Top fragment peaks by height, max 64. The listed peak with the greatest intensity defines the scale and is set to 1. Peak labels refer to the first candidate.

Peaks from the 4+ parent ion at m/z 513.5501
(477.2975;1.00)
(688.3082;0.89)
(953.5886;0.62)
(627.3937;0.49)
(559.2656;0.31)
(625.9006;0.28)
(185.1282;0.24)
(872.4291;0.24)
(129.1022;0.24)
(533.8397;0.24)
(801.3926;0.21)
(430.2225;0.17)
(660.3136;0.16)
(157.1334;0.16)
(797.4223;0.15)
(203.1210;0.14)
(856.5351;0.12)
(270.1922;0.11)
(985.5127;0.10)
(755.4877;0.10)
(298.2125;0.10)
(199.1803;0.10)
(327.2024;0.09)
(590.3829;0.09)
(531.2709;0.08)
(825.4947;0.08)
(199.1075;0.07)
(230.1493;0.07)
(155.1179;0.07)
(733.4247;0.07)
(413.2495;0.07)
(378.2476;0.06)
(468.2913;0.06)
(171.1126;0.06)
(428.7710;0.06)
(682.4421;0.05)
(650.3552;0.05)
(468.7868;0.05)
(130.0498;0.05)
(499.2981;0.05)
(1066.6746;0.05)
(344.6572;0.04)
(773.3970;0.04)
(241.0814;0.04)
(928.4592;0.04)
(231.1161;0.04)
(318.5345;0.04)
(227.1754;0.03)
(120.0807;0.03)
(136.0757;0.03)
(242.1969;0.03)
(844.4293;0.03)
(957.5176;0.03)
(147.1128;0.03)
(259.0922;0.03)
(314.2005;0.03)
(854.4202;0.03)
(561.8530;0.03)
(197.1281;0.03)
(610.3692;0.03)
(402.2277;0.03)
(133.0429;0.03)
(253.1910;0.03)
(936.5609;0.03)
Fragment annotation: 129.1022 -> y1-H2O; 133.0429 -> imm C(cam); 147.1128 -> y1; 157.1334 -> internal-IA-CO; 171.1126 -> internal-PT-CO; 185.1282 -> internal-IA; 199.1075 -> internal-PT; 199.1803 -> internal-II-CO; 227.1754 -> internal-II; 230.1493 -> internal-TK; 241.0814 -> internal-EE-H2O; 242.1969 -> a2; 259.0922 -> internal-EE; 270.1922 -> b2; 298.2125 -> internal-IAI; 314.2005 -> y5 2+; 318.5345 -> y8 3+; 327.2024 -> internal-PTK; 344.6572 -> b5 2+; 378.2476 -> y6 2+; 402.2277 -> a3; 428.7710 -> y7 2+; 430.2225 -> b3; 468.2913 -> y8-H2O 2+; 468.7868 -> y8-NH3 2+; 477.2975 -> y8 2+; 531.2709 -> a4; 533.8397 -> y9 2+; 559.2656 -> b4; 590.3829 -> y10 2+; 610.3692 -> y5-NH3; 625.9006 -> y11 2+; 627.3937 -> y5; 660.3136 -> a5; 682.4421 -> y12 2+; 688.3082 -> b5; 755.4877 -> y6; 773.3970 -> a6; 801.3926 -> b6; 844.4293 -> a7; 854.4202 -> b7-H2O; 856.5351 -> y7; 872.4291 -> b7; 936.5609 -> y8-NH3; 953.5886 -> y8; 957.5176 -> a8; 985.5127 -> b8; 1066.6746 -> y9
ID: RIC(cam)EEIAIIPTKPLRNK
How sure: firm, 99%
Modified residues: carbamidomethylation on C3
Chemical formula: C90H159N27O25S
Mass error: -0.4 ppm
Explained intensity: 88%
Bond coverage: 12 of 16
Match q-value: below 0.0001
Source protein: Small ribosomal subunit protein eS17 (LOC113506555, A0A7E5WY31)

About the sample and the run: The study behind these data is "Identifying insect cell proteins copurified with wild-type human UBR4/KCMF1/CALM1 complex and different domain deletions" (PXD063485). Sample: Trichoplusia ni. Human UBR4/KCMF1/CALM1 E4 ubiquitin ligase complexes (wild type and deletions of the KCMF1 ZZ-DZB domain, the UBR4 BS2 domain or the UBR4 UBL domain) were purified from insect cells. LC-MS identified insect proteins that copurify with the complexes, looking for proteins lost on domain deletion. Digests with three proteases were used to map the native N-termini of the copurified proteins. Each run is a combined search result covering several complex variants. Experimental condition: strain: High Five cells; material: purified recombinant human UBR4/KCMF1/CALM1 complex with copurified insect proteins; extract: HisTrap affinity and size-exclusion purification. The protease here was trypsin. Instrument used: Orbitrap Exploris 480. Fragmentation used: HCD.